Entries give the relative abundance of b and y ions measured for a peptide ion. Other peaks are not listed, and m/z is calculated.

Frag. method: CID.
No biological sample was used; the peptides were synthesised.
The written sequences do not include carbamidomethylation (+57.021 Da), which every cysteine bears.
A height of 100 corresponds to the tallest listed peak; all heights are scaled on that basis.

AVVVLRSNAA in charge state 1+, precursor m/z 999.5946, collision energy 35
369.250 17 b4
482.334 5 b5
518.268 7 y5
631.352 14 y6
638.435 39 b6
725.467 14 b7
730.421 4 y7
829.489 5 y8
839.510 37 b8
910.547 100 b9
928.557 83 y9

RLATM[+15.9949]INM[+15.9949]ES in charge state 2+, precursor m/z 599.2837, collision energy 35
235.092 4 y2
270.192 3 b2
341.230 13 b3
382.128 6 y3
408.723 2 b7 2+
442.277 6 b4
482.241 26 b8 2+
496.171 19 y4
546.762 100 b9 2+
589.313 37 b5
609.255 5 y5
702.397 29 b6
756.290 4 y6
816.440 15 b7
857.338 10 y7
928.375 3 y8
963.475 14 b8
1041.459 11 y9

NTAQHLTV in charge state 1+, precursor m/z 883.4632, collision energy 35
415.194 1 b4
469.277 12 y4
552.253 25 b5
597.336 4 y5
665.337 100 b6
668.373 4 y6
766.384 49 b7
769.420 2 y7

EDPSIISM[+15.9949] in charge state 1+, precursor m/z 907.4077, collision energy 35
366.169 16 y3
479.253 6 y4
542.246 19 b5
655.330 100 b6
663.338 64 y6
742.362 34 b7

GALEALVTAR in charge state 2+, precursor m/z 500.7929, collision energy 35
175.119 7 y1
242.150 12 b3
246.156 30 y2
347.204 88 y3
371.193 26 b4
380.222 3 y7 2+
436.764 44 y8 2+
442.230 100 b5
446.272 92 y4
472.282 30 y9 2+
555.314 76 b6
559.356 57 y5
630.393 57 y6
654.382 74 b7
755.430 37 b8
759.436 36 y7
826.467 8 b9
872.520 4 y8

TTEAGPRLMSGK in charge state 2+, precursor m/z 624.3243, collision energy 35
203.103 6 b2
204.134 8 y2
291.166 21 y3
332.145 6 b3
357.182 5 b7 2+
394.726 5 y7 2+
403.182 5 b4
413.725 3 b8 2+
422.207 8 y4
423.237 8 y8 2+
458.755 58 y9 2+
460.204 2 b5
479.245 3 b9 2+
522.761 13 b10 2+
523.277 89 y10 2+
535.291 8 y5
551.271 6 b11 2+
557.257 2 b6
573.800 35 y11 2+
713.358 8 b7
788.445 52 y7
826.442 10 b8
845.466 61 y8
916.503 47 y9
957.482 45 b9
1044.514 31 b10
1045.546 47 y10
1101.536 100 b11

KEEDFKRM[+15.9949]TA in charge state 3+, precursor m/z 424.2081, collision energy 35
385.205 100 y6 2+
389.193 1 b6 2+
442.718 1 y7 2+
494.239 1 y4
502.214 22 b4
507.240 2 y8 2+
571.761 14 y9 2+

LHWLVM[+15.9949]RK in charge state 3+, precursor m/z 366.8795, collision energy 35
147.113 2 y1
225.628 2 y3 2+
251.150 28 b2
275.660 2 b4 2+
303.214 2 y2
325.195 2 b5 2+
331.705 3 y5 2+
424.744 100 y6 2+
437.230 3 b3
450.249 7 y3
476.763 3 b7 2+
493.274 33 y7 2+
549.318 4 y4
550.314 7 b4
649.382 2 b5

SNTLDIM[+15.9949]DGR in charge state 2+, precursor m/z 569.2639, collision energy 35
202.082 17 b2
232.140 10 y2
303.130 20 b3
347.167 10 y3
416.214 13 b4
468.726 23 y8 2+
494.203 33 y4
531.241 13 b5
607.287 27 y5
644.325 10 b6
722.314 100 y6
835.398 43 y7
906.387 7 b8
936.445 37 y8